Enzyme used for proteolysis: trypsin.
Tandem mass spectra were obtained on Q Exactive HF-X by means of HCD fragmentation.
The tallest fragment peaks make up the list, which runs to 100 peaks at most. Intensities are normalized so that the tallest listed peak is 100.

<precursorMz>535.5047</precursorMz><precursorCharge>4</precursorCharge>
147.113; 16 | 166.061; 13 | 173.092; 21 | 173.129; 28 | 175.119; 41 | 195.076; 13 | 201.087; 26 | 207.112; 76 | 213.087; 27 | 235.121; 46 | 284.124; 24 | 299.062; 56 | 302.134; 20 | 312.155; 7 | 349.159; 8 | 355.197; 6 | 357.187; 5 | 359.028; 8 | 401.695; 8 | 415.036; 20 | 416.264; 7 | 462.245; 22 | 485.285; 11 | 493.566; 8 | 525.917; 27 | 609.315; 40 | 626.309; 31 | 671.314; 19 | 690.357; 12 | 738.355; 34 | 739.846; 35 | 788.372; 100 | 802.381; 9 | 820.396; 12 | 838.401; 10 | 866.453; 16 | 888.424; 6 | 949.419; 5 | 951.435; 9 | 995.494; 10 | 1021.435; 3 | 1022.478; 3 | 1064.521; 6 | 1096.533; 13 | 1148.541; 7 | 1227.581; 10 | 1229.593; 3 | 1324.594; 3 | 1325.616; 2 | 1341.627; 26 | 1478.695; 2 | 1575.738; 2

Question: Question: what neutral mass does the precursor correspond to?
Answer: Applying (m/z − 1.00728) × 4 yields 2137.990 Da.

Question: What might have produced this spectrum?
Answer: YAETVPHNMTEKEFWTR
How sure: confident, 99%

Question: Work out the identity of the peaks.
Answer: 173.09 AE-CO internal, 175.12 y(1), 201.09 AE internal, 207.11 a(2), 235.12 PH internal, 284.12 AET-H2O internal, 302.13 AET internal, 349.16 PHN internal, 462.25 y(3), 493.57 y(11)+++, 525.92 y(12)+++, 609.32 y(4), 671.31 y(10)++, 738.36 y(5), 739.85 y(11)++, 788.37 y(12)++, 866.45 y(6), 888.42 y(14)++, 995.49 y(7), 1096.53 y(8), 1227.58 y(9), 1324.59 y(10)-NH3, 1341.63 y(10), 1478.70 y(11), 1575.74 y(12)

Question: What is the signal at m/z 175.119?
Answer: m/z: 175.119 | Ion: y(1) | Description: the last residue (R), charge 1+

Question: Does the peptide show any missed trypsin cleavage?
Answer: Uncut after K12; total 1.